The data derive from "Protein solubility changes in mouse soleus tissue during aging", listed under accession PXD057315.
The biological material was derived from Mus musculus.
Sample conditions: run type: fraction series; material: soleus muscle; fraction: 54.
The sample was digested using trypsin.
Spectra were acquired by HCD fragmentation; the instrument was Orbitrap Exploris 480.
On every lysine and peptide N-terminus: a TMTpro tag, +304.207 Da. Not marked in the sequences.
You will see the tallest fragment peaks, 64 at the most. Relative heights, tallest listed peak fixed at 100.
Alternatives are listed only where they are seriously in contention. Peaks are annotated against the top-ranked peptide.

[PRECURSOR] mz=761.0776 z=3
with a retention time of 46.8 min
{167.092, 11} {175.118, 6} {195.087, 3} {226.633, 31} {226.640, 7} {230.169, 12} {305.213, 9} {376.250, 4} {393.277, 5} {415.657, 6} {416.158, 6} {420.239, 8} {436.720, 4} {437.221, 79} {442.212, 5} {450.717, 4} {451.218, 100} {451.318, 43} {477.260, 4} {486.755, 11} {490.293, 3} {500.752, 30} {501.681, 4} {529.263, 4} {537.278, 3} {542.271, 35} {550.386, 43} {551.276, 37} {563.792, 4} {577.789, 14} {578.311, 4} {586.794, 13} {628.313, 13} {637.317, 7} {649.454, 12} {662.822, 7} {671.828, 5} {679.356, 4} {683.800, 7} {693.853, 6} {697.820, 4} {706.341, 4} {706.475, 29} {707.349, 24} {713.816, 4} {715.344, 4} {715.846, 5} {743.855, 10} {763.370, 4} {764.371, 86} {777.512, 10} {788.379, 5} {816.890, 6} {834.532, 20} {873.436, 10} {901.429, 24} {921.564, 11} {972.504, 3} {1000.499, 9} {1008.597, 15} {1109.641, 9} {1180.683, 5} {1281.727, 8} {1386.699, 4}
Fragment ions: 167.092 = int(GH-CO), 195.087 = int(GH), 305.213 = intact tag, 420.239 = b1, 442.212 = b6-H2O++, 451.218 = b6++, 451.318 = y1, 477.260 = b2, 500.752 = b7++, 542.271 = b8-H2O++, 550.386 = y2, 551.276 = b8++, 577.789 = b9-H2O++, 578.311 = b3, 586.794 = b9++, 628.313 = b10-H2O++, 637.317 = b10++, 649.454 = y3, 671.828 = b11-H2O++, 679.356 = a4, 706.475 = y4, 707.349 = b4, 715.344 = b12-H2O++, 715.846 = b12-H2O++ M+1, 743.855 = b13-H2O++, 764.371 = b5, 777.512 = y5, 788.379 = b14++, 816.890 = b15++, 834.532 = y6, 873.436 = a6, 901.429 = b6, 921.564 = y7, 972.504 = a7, 1000.499 = b7, 1008.597 = y8, 1109.641 = y9, 1180.683 = y10, 1281.727 = y11
Sequences that fit:
1) DGTEGHVTATSSGAGVVK, 0.99
Mods: only the fixed ones; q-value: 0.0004; Precursor neutral mass: 2280.211 Da; Residues whose order the peaks leave open: none